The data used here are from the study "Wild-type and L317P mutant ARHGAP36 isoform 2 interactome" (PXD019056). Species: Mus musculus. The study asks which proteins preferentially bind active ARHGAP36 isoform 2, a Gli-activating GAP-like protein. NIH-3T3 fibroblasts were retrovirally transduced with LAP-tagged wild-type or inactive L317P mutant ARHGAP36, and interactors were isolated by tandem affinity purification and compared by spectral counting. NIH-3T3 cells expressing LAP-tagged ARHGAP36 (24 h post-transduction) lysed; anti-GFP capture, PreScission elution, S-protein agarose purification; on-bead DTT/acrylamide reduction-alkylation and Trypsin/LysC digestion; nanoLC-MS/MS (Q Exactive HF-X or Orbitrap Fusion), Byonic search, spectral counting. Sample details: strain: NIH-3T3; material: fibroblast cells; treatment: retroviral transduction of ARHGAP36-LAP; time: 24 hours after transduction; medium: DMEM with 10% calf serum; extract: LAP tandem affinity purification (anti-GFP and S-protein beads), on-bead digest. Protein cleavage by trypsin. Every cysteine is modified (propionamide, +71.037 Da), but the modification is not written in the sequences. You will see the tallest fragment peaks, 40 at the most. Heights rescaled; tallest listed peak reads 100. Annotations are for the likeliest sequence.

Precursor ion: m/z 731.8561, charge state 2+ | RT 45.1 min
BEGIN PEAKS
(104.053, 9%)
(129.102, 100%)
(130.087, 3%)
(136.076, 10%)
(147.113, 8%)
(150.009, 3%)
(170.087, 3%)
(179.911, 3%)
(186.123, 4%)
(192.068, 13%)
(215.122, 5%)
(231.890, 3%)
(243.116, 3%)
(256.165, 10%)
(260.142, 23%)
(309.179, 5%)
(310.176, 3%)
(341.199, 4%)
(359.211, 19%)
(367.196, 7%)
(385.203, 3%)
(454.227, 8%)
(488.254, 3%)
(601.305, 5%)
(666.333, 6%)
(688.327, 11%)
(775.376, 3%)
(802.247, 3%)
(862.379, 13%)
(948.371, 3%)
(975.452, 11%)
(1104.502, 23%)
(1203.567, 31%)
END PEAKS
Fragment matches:
m/z 147.113: y1
m/z 310.176: y2
m/z 367.196: y3
m/z 454.227: y4
m/z 601.305: y5
m/z 688.327: y6
m/z 862.379: y7
m/z 975.452: y8
m/z 1104.502: y9
m/z 1203.567: y10
m/z 666.333: y11(2+)
m/z 260.142: b2
m/z 359.211: b3
m/z 488.254: b4
m/z 775.376: b6
m/z 129.102: y1-H2O
m/z 130.087: y1-NH3
m/z 243.116: b2-NH3
m/z 341.199: b3-H2O
m/z 104.053: M immonium
m/z 136.076: Y immonium
Likeliest peptide: MKVELCSFSGYK
Confidence: 99%
Next best: none
Mods: only the fixed ones
Mass error: -1.3 ppm
Share of listed intensity explained: 85%
Bond coverage: 11 of 11
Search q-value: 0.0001
Species: Mus musculus
Order taken from the database: none